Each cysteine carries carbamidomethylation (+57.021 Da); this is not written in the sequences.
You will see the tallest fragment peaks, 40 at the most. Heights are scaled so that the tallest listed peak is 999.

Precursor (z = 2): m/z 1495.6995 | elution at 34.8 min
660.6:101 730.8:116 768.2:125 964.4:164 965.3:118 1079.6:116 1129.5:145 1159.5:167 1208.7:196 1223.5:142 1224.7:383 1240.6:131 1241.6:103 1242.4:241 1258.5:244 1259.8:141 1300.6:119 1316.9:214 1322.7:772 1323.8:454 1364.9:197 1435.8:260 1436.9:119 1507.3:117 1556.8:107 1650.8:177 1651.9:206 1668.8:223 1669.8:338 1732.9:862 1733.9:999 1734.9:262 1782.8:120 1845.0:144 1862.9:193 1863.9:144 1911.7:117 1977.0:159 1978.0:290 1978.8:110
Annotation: 964.4 y8, 1079.6 y9 +D, 1208.7 y10 +E, 1322.7 y11 +N, 1435.8 y12 +I, 1732.9 y15 +PEA, 1977.0 y17 +DE, 1224.7 y21 2+, 1129.5 b10, 1258.5 b11 +E, 1668.8 b15, 1782.8 b16 +N, 1845.0 y16-NH3, 1240.6 b11-H2O, 1650.8 b15-H2O, 965.3 y8 M+1, 1323.8 y11 M+1, 1436.9 y12 M+1, 1733.9 y15 M+1
Potential peptides: {"VLESNQDLDDEPEAINEDAYANWIVK": "strong"}
Formula: C130H196N32O49 | Explained intensity: 62% | Bond coverage: 9 of 25 | Precursor neutral mass: 2989.384 Da

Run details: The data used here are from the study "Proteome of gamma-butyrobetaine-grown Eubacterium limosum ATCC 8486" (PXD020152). Material from Eubacterium limosum was analysed. Sample details: strain: ATCC 8486; genome: CP019962.1; material: cells; treatment: gamma-butyrobetaine as growth substrate; dose: 50 mM; medium: defined anaerobic low salt medium. The proteins were cleaved with trypsin. Run on Orbitrap Fusion. Fragment masses are of low resolution, good to about 0.5 m/z.